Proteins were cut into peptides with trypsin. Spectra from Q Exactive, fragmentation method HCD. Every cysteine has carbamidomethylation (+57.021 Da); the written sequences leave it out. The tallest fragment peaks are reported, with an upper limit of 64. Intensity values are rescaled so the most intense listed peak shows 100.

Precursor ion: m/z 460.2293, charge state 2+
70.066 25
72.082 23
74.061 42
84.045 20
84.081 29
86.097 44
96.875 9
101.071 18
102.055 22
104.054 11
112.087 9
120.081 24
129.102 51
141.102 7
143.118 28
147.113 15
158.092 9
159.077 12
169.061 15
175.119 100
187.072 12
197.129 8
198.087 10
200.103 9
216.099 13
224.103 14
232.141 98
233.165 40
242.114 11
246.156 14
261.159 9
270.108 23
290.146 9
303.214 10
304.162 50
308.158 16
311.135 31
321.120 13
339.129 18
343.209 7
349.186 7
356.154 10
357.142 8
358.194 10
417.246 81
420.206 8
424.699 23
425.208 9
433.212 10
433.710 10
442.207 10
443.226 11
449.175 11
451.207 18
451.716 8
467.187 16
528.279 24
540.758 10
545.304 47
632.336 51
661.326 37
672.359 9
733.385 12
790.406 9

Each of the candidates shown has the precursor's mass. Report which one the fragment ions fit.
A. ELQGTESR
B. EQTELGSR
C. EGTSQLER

C, sequence EGTSQLER.

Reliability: very strong
Ions assigned:
175.119: y1
304.162: y2
417.246: y3
545.304: y4
632.336: y5
733.385: y6
790.406: y7
187.072: b2
158.092: y1-NH3
528.279: y4-NH3
308.158: y5-NH3²⁺
358.194: y6-H2O²⁺
169.061: b2-H2O
270.108: b3-H2O
357.142: b4-H2O
102.055: a1
159.077: a2
451.716: p-NH3²⁺
198.087: internal-SQ-H2O
216.099: internal-SQ
74.061: imm. T
84.045: imm. E-H2O
86.097: imm. L/I
101.071: imm. Q
112.087: imm. R-NH3